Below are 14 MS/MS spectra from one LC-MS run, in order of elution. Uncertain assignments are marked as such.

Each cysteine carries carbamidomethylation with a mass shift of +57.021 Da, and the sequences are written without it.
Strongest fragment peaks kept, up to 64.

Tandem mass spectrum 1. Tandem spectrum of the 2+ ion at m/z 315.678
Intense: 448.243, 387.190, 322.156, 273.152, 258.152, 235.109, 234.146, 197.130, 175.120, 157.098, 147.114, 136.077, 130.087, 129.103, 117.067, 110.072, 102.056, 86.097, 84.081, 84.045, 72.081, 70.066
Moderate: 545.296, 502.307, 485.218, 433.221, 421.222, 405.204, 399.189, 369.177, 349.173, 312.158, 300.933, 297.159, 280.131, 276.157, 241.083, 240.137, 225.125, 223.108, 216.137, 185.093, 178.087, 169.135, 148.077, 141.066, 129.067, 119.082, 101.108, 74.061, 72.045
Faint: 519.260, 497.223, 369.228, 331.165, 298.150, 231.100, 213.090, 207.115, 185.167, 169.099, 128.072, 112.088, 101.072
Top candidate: no peptide assigned

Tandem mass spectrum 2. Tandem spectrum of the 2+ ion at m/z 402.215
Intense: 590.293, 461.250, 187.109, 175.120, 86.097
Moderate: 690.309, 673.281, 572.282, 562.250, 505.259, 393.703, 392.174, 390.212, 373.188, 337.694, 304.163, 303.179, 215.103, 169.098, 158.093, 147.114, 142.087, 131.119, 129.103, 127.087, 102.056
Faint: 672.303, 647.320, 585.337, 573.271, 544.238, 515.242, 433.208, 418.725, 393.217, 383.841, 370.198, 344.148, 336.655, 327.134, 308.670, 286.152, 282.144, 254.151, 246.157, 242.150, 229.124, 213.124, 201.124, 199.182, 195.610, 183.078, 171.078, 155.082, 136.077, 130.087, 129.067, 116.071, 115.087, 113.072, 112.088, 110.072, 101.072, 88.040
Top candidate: unassigned

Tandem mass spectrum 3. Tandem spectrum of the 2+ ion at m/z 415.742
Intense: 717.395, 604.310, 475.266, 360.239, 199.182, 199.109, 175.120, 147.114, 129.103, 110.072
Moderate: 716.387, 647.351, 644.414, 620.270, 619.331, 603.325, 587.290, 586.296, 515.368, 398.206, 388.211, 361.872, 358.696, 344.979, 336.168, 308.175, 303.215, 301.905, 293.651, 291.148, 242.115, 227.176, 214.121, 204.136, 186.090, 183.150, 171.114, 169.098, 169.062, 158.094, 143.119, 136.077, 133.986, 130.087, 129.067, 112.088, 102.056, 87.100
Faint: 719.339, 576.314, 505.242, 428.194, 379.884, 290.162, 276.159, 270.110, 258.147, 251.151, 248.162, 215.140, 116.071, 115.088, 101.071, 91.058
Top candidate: LIEDGKR - 98%
Elemental formula: C35H63N11O12
Calculated monoisotopic mass: 829.4658 Da
Intensity explained: 48%
Bonds covered: 6 of 6
Interpreted peaks: {"199.182": "a2", "604.310": "y5", "175.120": "y1", "475.266": "y4", "360.239": "y3", "717.395": "y6", "158.094": "y1-NH3", "227.176": "b2", "586.296": "y5-H2O", "102.056": "imm. E", "303.215": "y2", "293.651": "y5-H2O++", "112.088": "imm. R-NH3", "587.290": "y5-NH3"}

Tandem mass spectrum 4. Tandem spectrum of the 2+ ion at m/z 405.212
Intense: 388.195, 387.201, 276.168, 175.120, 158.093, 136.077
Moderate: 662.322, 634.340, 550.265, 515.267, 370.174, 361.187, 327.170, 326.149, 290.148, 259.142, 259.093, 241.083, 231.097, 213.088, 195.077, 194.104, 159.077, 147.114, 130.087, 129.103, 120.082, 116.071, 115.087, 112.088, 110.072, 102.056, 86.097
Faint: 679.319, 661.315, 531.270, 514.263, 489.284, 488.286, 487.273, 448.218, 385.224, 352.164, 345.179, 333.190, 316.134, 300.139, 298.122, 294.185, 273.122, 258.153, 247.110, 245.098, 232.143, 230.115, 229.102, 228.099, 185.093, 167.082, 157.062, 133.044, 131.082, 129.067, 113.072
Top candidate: no confident match

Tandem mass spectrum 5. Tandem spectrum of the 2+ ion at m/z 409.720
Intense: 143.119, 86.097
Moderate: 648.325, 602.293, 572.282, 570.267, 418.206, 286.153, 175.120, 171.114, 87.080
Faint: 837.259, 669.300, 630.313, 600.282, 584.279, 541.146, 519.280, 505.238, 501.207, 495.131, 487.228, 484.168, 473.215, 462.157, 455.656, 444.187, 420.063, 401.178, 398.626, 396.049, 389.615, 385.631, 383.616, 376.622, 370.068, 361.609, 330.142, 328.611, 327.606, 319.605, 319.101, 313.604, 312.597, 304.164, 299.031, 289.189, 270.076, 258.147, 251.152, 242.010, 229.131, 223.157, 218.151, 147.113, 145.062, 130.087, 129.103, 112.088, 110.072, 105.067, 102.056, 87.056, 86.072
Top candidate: GIETEAAK - 75%; alternatively something else - 25%
Interpreted peaks: {"86.097": "imm. L/I", "143.119": "a2", "171.114": "b2", "648.325": "y6", "147.113": "y1", "129.103": "y1-H2O", "102.056": "imm. E", "289.189": "y3", "218.151": "y2", "519.280": "y5", "130.087": "y1-NH3", "630.313": "y6-H2O"}

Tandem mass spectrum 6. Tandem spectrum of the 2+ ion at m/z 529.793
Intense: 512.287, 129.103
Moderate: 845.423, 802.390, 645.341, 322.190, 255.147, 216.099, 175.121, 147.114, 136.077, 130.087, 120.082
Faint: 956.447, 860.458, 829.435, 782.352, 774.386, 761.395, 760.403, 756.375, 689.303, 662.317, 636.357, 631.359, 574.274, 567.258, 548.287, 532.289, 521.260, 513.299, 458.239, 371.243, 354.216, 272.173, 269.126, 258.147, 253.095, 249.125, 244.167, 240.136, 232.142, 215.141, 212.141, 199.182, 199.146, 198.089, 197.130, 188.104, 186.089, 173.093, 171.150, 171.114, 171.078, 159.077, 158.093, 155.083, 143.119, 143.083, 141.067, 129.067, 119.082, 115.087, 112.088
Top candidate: no reliable match

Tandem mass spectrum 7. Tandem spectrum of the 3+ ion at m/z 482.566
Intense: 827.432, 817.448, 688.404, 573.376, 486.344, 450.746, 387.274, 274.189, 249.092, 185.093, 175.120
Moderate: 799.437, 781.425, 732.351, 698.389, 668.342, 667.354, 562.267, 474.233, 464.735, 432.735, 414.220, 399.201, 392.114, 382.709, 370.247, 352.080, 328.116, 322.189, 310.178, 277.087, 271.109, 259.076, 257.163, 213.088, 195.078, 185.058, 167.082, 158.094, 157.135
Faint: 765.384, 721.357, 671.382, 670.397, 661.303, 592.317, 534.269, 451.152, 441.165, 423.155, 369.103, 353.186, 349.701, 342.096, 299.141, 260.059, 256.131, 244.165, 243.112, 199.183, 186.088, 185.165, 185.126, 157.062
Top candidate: no peptide assigned

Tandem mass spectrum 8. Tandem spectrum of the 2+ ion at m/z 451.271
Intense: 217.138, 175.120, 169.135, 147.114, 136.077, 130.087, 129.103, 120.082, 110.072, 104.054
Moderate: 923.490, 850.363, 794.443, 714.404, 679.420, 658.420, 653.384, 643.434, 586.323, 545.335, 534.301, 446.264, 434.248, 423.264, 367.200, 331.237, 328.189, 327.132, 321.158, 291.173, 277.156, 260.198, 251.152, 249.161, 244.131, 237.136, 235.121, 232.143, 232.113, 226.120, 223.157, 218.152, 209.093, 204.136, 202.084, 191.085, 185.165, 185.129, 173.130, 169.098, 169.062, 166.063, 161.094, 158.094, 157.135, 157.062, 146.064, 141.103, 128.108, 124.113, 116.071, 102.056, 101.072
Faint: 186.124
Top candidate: DKIVDLAK - 90%
Elemental formula: C40H72N10O13
Calculated monoisotopic mass: 900.5280 Da
Intensity explained: 31%
Bonds covered: 6 of 7
Interpreted peaks: {"129.103": "y1-H2O", "147.114": "y1", "130.087": "y1-NH3", "658.420": "y6", "226.120": "b2-H2O", "545.335": "y5", "244.131": "b2", "218.152": "y2", "328.189": "IVD internal", "277.156": "b5-H2O++", "446.264": "y4", "331.237": "y3"}

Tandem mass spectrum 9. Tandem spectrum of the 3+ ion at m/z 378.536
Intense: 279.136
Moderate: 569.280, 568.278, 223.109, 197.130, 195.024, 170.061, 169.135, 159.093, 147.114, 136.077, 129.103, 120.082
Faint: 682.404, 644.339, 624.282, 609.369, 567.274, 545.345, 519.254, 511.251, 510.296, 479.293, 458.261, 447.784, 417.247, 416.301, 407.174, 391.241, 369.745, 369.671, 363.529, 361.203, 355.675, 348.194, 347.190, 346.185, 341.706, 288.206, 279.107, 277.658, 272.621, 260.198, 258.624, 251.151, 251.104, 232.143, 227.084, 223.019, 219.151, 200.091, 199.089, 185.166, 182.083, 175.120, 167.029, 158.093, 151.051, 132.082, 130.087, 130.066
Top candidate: no confident match

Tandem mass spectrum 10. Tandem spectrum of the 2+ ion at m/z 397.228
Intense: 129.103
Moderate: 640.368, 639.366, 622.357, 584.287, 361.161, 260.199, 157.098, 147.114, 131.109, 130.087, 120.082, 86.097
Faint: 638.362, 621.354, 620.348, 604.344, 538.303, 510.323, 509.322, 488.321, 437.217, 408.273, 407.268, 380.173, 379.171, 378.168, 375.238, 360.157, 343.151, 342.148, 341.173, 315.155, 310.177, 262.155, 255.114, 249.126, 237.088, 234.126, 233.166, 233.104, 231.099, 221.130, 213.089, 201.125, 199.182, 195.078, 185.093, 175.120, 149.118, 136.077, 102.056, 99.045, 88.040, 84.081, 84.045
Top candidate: no reliable match

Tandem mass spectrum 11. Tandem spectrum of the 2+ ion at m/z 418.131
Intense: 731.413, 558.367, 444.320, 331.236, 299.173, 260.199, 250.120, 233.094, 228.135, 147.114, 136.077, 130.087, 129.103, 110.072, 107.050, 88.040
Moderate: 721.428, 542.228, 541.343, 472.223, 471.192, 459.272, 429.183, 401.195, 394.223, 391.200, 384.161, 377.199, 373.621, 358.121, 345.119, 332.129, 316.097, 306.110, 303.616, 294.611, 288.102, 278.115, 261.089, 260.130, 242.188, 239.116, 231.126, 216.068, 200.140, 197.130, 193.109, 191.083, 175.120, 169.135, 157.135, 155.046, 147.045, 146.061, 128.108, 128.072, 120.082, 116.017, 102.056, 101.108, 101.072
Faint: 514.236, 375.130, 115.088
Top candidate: unknown

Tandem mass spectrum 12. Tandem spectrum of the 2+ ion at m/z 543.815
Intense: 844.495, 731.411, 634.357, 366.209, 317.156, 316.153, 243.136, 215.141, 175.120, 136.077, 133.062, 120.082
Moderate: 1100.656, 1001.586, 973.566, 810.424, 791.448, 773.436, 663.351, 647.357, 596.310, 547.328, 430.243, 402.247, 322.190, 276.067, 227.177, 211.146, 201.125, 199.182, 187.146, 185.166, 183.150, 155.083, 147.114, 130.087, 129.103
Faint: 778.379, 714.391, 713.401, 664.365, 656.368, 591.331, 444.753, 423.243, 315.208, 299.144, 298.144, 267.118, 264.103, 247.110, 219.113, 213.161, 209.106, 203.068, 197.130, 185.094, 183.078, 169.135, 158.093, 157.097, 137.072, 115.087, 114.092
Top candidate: LELPSSTLAR - 90%
Elemental formula: C47H83N13O16
Calculated monoisotopic mass: 1085.6081 Da
Intensity explained: 39%
Bonds covered: 5 of 9
Interpreted peaks: {"731.411": "y7", "243.136": "b2", "215.141": "a2", "366.209": "y7++", "634.357": "y6", "844.495": "y8", "175.120": "y1", "547.328": "y5", "713.401": "y7-H2O", "158.093": "y1-NH3"}

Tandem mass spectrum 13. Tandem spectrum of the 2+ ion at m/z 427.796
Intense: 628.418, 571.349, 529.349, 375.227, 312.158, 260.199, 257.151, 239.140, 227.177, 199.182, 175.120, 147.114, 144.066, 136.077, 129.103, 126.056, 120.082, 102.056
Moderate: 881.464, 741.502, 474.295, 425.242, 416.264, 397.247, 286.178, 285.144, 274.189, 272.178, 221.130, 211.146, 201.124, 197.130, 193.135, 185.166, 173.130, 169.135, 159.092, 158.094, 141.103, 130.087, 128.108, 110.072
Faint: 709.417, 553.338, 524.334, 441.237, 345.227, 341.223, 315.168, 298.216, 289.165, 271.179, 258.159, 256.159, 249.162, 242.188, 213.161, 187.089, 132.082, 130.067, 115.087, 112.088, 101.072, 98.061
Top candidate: IIVLQLR - 90%
Elemental formula: C40H75N11O9
Calculated monoisotopic mass: 853.5749 Da
Intensity explained: 23%
Bonds covered: 5 of 6
Interpreted peaks: {"628.418": "y5", "199.182": "a2", "175.120": "y1", "529.349": "y4", "227.177": "b2", "741.502": "y6", "416.264": "y3", "158.094": "y1-NH3", "341.223": "VLQ internal", "101.072": "imm. Q", "271.179": "y2-NH3", "112.088": "imm. R-NH3"}

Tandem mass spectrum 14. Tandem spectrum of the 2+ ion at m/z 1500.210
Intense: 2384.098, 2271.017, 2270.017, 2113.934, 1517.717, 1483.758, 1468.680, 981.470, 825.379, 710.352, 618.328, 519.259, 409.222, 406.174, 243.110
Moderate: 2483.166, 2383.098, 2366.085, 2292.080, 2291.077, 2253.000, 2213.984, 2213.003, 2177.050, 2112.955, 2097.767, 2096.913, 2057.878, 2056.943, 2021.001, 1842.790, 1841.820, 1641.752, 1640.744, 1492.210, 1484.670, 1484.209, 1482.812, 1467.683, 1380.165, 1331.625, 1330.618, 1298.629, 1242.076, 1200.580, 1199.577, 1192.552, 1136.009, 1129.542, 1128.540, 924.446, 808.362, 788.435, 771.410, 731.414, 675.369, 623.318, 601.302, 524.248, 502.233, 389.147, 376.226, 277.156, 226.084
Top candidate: no reliable match

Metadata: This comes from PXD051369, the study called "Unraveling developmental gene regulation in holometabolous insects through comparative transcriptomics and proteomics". Sample species: Bombyx mori. Experimental condition: material: whole animal; time: egg, freshly laid (white); stage: egg. The protease used was trypsin. Which instrument and fragmentation? Orbitrap Exploris 480 and HCD.